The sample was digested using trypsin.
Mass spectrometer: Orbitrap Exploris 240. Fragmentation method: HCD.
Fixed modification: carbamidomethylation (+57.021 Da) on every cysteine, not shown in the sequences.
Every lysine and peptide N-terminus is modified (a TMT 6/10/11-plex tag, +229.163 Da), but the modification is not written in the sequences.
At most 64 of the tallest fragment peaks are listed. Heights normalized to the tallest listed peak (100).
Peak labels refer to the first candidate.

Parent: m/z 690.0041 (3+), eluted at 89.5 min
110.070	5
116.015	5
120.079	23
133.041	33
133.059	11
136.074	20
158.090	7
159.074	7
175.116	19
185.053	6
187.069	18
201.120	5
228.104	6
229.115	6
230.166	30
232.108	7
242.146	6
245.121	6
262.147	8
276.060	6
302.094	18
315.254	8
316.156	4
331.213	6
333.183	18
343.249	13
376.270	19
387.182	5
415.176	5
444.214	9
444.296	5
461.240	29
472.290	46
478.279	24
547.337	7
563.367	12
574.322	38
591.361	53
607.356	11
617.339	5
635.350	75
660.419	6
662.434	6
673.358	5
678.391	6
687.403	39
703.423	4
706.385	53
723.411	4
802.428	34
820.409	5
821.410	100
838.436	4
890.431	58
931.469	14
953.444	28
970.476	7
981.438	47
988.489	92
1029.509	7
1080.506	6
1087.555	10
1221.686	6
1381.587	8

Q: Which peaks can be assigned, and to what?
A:
821.410 b5
988.489 y9
635.350 b3
706.385 b4
981.438 b6
472.290 b2
687.403 y6
574.322 y5
802.428 y7
133.041 C(cam) immonium
230.166 whole tag
461.240 y4
953.444 a6
136.074 Y immonium
175.116 y1
302.094 internal-GED
187.069 internal-AD
333.183 y3
931.469 y8
343.249 b1
607.356 a3
1087.555 y10
444.214 y4-NH3
315.254 a1
262.147 y2
1381.587 b10
970.476 y9-H2O
159.074 internal-AS
158.090 y1-NH3
242.146 internal-LQ
245.121 y2-NH3
276.060 internal-DC
1080.506 b7
678.391 a4
229.115 internal-DL
201.120 internal-DL-CO
444.296 a2
415.176 internal-GEDL
617.339 b3-H2O
316.156 y3-NH3

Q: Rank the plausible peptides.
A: IEYADCVGEDLLQASR - 99%